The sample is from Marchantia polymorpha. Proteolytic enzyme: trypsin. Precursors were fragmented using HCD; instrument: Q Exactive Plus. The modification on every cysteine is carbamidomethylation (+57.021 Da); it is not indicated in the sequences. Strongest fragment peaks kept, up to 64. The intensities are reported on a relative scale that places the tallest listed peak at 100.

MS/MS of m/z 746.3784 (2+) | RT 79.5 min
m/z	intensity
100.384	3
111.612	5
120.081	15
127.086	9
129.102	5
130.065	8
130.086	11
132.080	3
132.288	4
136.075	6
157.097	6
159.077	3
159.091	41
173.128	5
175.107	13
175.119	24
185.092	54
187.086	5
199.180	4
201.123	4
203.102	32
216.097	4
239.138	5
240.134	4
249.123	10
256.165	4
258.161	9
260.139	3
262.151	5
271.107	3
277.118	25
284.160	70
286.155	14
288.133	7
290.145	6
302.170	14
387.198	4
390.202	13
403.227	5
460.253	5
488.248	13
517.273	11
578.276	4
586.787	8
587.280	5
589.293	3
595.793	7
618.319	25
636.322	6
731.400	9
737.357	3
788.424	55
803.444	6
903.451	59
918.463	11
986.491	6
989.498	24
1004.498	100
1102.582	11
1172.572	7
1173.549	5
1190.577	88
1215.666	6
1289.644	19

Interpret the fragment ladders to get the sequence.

A neutral mass of 1490.742 Da follows from the precursor at m/z 746.3784 with charge 2+.

We read the y series from the C-terminus, starting from water plus a proton (19.018):
y1 175.119: +156.101 = R
y2 290.145: +115.026 = D
y3 403.227: +113.082 = L/I
y4 517.273: +114.046 = N
y5 618.319: +101.046 = T
y6 731.400: +113.081 = L/I
y7 788.424: +57.024 = G
y8 903.451: +115.027 = D
y9 1004.498: +101.047 = T
y10 1190.577: +186.079 = W
y11 1289.644: +99.067 = V
Beyond the last y ion, up to the whole peptide (MH+): 202.11 = a gap consistent with T + T

Stepping through the b ions from the N-terminus, beginning from a proton (1.007):
b2 203.102: +202.095 = possibly A + M, or T + T
b3 302.170: +99.068 = V
b4 488.248: +186.078 = W
b5 589.293: +101.045 = T

Partial sequence: <gap 202.095>VWTDGLTNLDR. Any L could be I.

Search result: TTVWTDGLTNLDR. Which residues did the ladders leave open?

TT accounts for the 202.095 gap (calc. 202.095).
Whole peptide: calculated 1490.737 Da, measured 1490.742.

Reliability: firm
Interpreted peaks:
mz,ion
175.12,y1
290.15,y2
403.23,y3
517.27,y4
618.32,y5
731.40,y6
788.42,y7
903.45,y8
1004.50,y9
1190.58,y10
595.79,y10^2
1289.64,y11
203.10,b2
302.17,b3
488.25,b4
589.29,b5
986.49,y9-H2O
1172.57,y10-H2O
1173.55,y10-NH3
586.79,y10-H2O^2
587.28,y10-NH3^2
636.32,y11-H2O^2
185.09,b2-H2O
284.16,b3-H2O
175.11,a2
460.25,a4
173.13,int. TV-CO
201.12,int. TV
216.10,int. TN
258.16,int. VW-CO
260.14,int. WT-CO
286.16,int. VW
288.13,int. WT
159.09,W immonium